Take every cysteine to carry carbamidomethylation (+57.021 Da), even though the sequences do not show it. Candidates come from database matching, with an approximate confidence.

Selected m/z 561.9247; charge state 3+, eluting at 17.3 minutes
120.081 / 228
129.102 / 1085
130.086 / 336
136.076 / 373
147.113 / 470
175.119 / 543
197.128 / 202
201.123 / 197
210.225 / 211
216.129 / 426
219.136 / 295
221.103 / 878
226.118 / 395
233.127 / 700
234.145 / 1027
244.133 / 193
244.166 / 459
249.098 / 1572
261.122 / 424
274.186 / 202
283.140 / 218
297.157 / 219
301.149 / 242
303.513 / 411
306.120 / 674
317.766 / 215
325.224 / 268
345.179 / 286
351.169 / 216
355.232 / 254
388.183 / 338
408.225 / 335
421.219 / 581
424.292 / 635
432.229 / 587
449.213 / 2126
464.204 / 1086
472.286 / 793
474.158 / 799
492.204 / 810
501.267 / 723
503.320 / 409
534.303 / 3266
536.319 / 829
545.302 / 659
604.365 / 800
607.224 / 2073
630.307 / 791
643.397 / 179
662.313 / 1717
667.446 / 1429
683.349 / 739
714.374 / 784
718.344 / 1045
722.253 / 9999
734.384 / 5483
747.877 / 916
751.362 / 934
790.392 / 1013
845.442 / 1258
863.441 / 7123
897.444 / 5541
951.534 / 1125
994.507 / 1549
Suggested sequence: [-17.0265]-QHGWDDVGSDKIESK - 99%
Theoretical neutral mass: 1682.7536 Da
Mass error: -0.8 ppm
Backbone bonds with an ion: 9 of 14
From protein: Arf-GAP domain-containing protein (CHLRE_17g715350v5, A0A2K3CPX5)
Location: 93-107
Taxon: Chlamydomonas reinhardtii
Measured neutral mass: 1682.752 Da
Residues whose order the peaks leave open: Q1-H2, G8-D10, K11-E13
Annotation:
  129.102 y1-H2O
  130.086 y1-NH3
  147.113 y1
  221.103 a2
  234.145 y2
  249.098 b2
  306.120 b3
  345.179 y3-H2O
  388.183 internal-GSDK
  432.229 y8^2+
  464.204 a4
  474.158 internal-GWDD
  492.204 b4
  604.365 y5
  607.224 b5
  718.344 y13^2+
  722.253 b6
  845.442 y8-H2O
  863.441 y8

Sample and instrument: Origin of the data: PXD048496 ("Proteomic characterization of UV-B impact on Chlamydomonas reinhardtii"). The sample was taken from Chlamydomonas reinhardtii. Protease: trypsin. The experiment used Q Exactive HF as its mass spectrometer.